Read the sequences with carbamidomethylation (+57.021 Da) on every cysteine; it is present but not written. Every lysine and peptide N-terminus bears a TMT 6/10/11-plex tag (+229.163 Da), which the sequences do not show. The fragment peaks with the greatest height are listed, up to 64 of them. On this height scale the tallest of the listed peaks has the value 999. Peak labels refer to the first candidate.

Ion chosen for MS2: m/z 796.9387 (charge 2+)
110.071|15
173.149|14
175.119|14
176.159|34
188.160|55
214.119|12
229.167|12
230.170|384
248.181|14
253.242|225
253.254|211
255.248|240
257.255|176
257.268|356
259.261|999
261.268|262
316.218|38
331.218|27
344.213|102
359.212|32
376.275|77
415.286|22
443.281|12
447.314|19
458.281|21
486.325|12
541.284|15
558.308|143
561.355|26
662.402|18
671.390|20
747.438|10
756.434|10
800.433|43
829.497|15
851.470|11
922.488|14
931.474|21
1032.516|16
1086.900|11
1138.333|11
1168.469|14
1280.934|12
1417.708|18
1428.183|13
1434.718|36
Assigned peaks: 230.170 cleaved tag, 558.308 b3+, 344.213 b1+, 376.275 y1+, 800.433 b5+, 316.218 a1+, 561.355 y3+, 415.286 a2+, 931.474 b6+, 671.390 b4+, 447.314 y2+, 662.402 y4+, 1032.516 b7+, 541.284 b3-NH3+, 922.488 y6+, 443.281 b2+
Ranked matches:
1) NVDIEMTNAK	near certain
Elemental formula: C62[13C]8H119N15[15N]2O22S; Monoisotopic mass: 1591.8645 Da; Share of listed intensity explained: 25%; Cleavages seen: 9 of 9; Protein match: Vitellinogen open beta-sheet domain-containing protein (MGAL_10B011716, A0A8B6HL13); Location: 1471-1480; Specificity: one end was not made by the enzyme; Order not shown by the fragments: none

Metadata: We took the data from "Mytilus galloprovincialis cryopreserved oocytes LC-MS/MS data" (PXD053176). The sample material stems from Mytilus galloprovincialis. The proteins underwent trypsin digestion. Tandem mass spectra were obtained on LTQ Orbitrap Elite.